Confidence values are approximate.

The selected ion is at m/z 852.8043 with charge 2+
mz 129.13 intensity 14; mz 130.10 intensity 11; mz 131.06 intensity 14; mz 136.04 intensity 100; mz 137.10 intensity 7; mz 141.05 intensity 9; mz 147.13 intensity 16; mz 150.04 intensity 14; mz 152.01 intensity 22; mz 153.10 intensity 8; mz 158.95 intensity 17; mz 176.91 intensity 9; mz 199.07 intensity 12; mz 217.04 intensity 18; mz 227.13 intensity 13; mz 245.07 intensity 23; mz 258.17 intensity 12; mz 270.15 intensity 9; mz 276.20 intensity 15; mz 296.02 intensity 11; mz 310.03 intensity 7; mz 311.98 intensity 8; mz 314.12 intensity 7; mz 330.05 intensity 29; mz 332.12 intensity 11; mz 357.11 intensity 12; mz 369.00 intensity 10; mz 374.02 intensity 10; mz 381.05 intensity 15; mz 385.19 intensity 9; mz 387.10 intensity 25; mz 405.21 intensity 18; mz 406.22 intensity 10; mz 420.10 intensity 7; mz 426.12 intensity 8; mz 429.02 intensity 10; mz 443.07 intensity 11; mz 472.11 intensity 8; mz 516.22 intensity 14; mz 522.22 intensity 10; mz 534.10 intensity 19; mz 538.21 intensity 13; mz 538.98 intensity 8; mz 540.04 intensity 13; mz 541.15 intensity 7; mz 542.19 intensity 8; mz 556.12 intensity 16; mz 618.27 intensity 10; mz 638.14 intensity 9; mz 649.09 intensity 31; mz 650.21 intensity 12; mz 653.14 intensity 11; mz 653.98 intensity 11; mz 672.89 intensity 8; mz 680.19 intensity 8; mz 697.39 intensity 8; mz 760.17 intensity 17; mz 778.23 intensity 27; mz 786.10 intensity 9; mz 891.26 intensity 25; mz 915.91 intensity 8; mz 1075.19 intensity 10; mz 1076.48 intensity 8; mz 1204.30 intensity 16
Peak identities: 147.13 y1 +K, 276.20 y2 +E, 405.21 y3 +E, 534.10 y4 +E, 649.09 y5 +D, 778.23 y6 +E, 891.26 y7 +L, 158.95 b2 +AS, 387.10 y3-H2O, 516.22 y4-H2O, 760.17 y6-H2O, 1204.30 y10-H3PO4, 141.05 b2-H2O, 270.15 b3-H2O, 385.19 b4-H2O, 131.06 a2, 650.21 y5 iso1
Call: ASEDES[Phospho]DLEDEEEK
Chance of being right: 0.80
Runners-up: AS[Phospho]EDESDLEDEEEK 0.20
Protein: DNA replication licensing factor MCM3 (Mcm3, P25206) | Position in protein: 667-680 | Species: Mus musculus

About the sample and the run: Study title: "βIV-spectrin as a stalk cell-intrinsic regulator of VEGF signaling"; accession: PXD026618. The origin of the sample is Mus musculus. Conditions of this sample: material: endothelial cells; extract: phosphopeptide enrichment, TiO2. Instrument of acquisition: Orbitrap Fusion Lumos. Fragment masses are of low resolution, good to about 0.5 m/z.